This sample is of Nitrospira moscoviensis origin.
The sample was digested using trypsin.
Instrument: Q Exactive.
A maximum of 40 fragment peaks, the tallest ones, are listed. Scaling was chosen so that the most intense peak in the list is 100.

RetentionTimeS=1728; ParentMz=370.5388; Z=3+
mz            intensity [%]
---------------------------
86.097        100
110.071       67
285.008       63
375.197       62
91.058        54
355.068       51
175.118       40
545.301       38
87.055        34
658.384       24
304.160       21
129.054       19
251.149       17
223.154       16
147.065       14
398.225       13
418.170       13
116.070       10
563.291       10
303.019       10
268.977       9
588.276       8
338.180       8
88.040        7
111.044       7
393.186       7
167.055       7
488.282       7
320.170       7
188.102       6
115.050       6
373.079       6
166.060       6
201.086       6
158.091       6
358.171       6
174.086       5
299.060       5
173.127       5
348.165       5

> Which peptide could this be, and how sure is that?
  NSIHIGIAER [0.99]

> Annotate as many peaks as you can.
86.097 = L/I immonium, 87.055 = a1, 110.071 = H immonium, 158.091 = y1-NH3, 174.086 = a2, 175.118 = y1, 188.102 = y3²⁺, 201.086 = int AE, 223.154 = int IH-CO, 251.149 = int IH, 304.160 = y2, 320.170 = int SIH-H2O, 338.180 = int SIH, 358.171 = y3-NH3, 375.197 = y3, 398.225 = y7²⁺, 488.282 = y4, 545.301 = y5, 658.384 = y6